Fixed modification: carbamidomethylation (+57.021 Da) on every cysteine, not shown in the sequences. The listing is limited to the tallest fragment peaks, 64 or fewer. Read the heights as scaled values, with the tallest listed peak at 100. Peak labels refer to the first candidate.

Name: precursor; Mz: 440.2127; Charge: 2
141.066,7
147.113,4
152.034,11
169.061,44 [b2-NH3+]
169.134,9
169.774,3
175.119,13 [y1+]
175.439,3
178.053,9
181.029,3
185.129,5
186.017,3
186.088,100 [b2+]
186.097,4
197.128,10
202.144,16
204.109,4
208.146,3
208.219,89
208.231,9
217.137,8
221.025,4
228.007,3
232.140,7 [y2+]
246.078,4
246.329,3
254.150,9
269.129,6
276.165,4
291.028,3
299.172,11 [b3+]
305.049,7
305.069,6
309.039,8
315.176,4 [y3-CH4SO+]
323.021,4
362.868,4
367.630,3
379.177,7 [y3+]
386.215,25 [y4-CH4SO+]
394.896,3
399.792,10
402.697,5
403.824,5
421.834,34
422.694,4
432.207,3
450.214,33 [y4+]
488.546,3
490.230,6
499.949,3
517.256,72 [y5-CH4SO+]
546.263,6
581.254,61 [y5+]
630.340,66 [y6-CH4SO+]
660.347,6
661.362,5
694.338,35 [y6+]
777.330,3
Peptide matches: {"GQIMAM[Oxidation]GR": "99%"}
PTMs: oxidation on M6 | Precursor error: +0.7 ppm | Matched intensity: 56% | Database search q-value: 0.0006 | Stretches of unproven order: G1-Q2

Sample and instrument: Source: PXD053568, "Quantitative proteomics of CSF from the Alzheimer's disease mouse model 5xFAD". Biological source: Mus musculus. Sample details: material: cerebrospinal fluid. Digestion was done with trypsin. Recorded with HCD fragmentation (instrument: Q Exactive HF).